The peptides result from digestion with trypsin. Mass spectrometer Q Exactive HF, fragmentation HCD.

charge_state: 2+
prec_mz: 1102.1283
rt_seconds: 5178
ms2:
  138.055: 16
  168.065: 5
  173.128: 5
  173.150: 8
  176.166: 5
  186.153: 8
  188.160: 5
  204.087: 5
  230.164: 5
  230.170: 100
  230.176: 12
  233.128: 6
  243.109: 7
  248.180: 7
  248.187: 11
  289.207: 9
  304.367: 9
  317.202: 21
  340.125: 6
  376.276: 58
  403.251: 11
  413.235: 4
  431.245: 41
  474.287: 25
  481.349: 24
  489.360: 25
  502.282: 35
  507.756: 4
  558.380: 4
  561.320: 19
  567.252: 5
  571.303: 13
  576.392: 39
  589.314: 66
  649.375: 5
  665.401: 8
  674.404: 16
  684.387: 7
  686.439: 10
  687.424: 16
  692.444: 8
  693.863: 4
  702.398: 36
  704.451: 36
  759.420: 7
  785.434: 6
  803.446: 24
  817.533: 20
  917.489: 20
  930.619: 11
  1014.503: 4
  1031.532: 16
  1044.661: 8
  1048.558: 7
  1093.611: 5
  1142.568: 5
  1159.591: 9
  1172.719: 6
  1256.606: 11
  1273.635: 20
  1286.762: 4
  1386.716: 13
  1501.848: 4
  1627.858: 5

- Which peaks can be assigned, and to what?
  376.276 is y1 +K(+229.16); 489.360 is y2 +L; 576.392 is y3 +S; 704.451 is y4 +Q; 817.533 is y5 +I; 930.619 is y6 +L; 1044.661 is y7 +N; 1172.719 is y8 +Q; 1286.762 is y9 +N; 1501.848 is y11 +TN; 317.202 is b1 +(+229.16)-S; 431.245 is b2 +N; 502.282 is b3 +A; 589.314 is b4 +S; 702.398 is b5 +L; 803.446 is b6 +T; 917.489 is b7 +N; 1031.532 is b8 +N; 1159.591 is b9 +Q; 1273.635 is b10 +N; 1386.716 is b11 +L; 1627.858 is b13 +IQ; 558.380 is y3-H2O; 686.439 is y4-H2O; 687.424 is y4-NH3; 413.235 is b2-H2O; 571.303 is b4-H2O; 684.387 is b5-H2O; 785.434 is b6-H2O; 1014.503 is b8-NH3; 1142.568 is b9-NH3; 1256.606 is b10-NH3; 289.207 is a1; 403.251 is a2; 474.287 is a3; 561.320 is a4; 674.404 is a5; 1093.611 is parent-NH3++; 243.109 is internal NQ; 230.170 is tag ion

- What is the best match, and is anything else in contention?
  (+229.16)-SNASLTNNQNLIQSLK(+229.16)
Estimated probability: 0.99

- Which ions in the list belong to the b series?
  b1, b2, b3, b4, b5, b6, b7, b8, b9, b10, b11 and b13.